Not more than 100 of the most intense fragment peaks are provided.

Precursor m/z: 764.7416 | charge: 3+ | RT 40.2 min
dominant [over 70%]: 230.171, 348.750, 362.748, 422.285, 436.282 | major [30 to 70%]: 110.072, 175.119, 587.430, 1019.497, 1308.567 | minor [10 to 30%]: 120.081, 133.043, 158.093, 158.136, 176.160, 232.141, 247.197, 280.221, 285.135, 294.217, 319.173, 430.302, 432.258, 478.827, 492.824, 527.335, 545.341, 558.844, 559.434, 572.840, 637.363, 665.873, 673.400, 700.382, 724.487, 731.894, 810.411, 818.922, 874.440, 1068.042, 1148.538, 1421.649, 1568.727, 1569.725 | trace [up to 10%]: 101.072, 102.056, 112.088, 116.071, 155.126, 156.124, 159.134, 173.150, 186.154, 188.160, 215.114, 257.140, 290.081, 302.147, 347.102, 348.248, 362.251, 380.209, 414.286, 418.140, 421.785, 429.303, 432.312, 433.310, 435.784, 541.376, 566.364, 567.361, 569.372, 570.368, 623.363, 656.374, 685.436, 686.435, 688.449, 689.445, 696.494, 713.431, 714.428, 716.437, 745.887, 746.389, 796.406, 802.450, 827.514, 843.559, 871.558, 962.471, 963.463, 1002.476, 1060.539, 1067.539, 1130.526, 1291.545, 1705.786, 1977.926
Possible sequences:
1. (tmt)-K(tmt)HFIC(cam)EGC(cam)EQLLSGR | 0.99
Calculated mass: 2291.1920 Da
Error: +4.8 ppm
Share of listed intensity explained: 64%
Cleavages seen: 14 of 14
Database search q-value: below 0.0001
Taxon: Mus musculus
Fragment matches: 230.171 cleaved tag, 436.282 b3++, 362.748 b2++, 1308.567 y11, 1019.497 y9, 110.072 immonium H, 175.119 y1, 587.430 b1, 492.824 b4++, 319.173 y3, 1421.649 y12, 673.400 y6, 874.440 b10++, 294.217 b1++, 637.363 b6++, 432.258 y4, 158.093 y1-NH3, 1148.538 y10, 120.081 immonium F, 665.873 b7++, 572.840 b5++, 1569.725 y13 M+1, 810.411 b9++, 559.434 a1, 724.487 b2, 545.341 y5, 527.335 y5-H2O, 285.135 internal HF, 232.141 y2, 1568.727 y13, 133.043 immonium C(cam), 802.450 y7, 347.102 internal C(cam)EG, 1705.786 y14, 302.147 y3-NH3, 656.374 y6-NH3, 112.088 immonium R-NH3, 418.140 internal C(cam)EQ, 696.494 a2, 290.081 internal C(cam)E, 257.140 internal HF-CO, 746.389 b8++ M+1, 1291.545 y11-NH3, 745.887 b8++, 843.559 a3, 871.558 b3, 215.114 y2-NH3, 1130.526 y10-H2O, 101.072 immonium Q, 102.056 immonium E, 962.471 y8, 1002.476 y9-NH3

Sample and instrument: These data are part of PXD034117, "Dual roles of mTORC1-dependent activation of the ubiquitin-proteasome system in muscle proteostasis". The sample comes from Mus musculus. Recorded for this sample: material: skeletal muscle. The protein sample was treated with trypsin for digestion. Instrument = Q Exactive HF.